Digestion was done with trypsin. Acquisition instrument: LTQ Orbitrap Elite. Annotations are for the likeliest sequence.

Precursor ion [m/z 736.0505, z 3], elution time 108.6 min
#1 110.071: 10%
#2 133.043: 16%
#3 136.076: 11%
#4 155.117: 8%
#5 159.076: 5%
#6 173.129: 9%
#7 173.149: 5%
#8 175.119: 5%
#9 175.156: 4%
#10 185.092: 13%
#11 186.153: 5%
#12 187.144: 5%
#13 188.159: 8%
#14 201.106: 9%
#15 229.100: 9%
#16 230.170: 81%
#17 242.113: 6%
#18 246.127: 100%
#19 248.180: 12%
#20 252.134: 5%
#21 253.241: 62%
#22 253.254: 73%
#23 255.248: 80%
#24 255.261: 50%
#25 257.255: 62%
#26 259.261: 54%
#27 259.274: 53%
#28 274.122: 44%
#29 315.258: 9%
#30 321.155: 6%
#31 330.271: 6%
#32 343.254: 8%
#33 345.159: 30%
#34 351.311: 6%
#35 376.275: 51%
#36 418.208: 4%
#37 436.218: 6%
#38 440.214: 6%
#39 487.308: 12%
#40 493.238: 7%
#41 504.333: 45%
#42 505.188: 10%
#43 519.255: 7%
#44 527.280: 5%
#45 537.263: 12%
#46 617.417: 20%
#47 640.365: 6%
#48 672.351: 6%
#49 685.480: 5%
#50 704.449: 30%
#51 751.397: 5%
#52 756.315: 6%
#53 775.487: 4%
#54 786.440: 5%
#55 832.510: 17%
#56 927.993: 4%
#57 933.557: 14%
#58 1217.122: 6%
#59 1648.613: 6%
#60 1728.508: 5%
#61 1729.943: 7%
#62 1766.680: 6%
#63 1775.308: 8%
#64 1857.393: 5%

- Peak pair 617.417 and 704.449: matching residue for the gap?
  They sit 87.032 apart, and that matches serine (S) (residue mass 87.032).

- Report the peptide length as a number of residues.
  Length: 19 residues.

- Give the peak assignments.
  - 376.275: y1 +K[TMT6plex]
- 504.333: y2 +Q
- 617.417: y3 +L
- 704.449: y4 +S
- 775.487: y5 +A
- 832.510: y6 +G
- 933.557: y7 +T
- 274.122: b2 +C[Carbamidomethyl]I
- 345.159: b3 +A
- 505.188: b4 +C[Carbamidomethyl]
- 756.315: b7 +PPG
- 487.308: y2-NH3
- 133.043: a1
- 246.127: a2
- 252.134: internal PPG
- 230.170: whole tag

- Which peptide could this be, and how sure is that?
  C[Carbamidomethyl]IAC[Carbamidomethyl]PPGTTTLTTGASLQK[TMT6plex], probability 0.99

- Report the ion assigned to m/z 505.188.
  m/z 505.188: b4, the first 4 residues (CIAC), charge 1+.

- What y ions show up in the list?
  y1, y2, y3, y4, y5, y6 and y7.

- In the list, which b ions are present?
  b2, b3, b4 and b7.

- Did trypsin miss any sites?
  No site was missed.